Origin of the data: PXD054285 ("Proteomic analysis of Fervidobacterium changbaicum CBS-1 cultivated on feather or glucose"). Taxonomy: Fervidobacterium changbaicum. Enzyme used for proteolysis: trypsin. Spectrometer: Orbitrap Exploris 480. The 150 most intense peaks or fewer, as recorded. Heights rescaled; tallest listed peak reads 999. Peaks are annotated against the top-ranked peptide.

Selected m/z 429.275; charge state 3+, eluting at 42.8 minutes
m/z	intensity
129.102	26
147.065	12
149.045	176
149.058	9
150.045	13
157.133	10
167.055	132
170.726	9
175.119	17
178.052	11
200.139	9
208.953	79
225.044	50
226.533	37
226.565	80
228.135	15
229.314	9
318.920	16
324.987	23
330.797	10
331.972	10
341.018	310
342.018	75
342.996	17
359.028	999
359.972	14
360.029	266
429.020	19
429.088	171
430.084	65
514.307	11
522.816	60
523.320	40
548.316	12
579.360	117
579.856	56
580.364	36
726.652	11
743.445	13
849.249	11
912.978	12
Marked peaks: y1+ +R at 175.119 | y4+ +PIY at 548.316 | y8++ at 522.816 | y9++ +L at 579.360 | y8-NH3++ at 514.307 | y8++ isotope at 523.320 | y9++ isotope at 579.856
Top candidate: KLNLLRPIYR (prob. 0.90)
PTMs: none; Calculated monoisotopic mass: 1284.8030 Da; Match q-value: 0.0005; Observed mass: 1284.803 Da; Stretches of unproven order: N3-R6, P7-Y9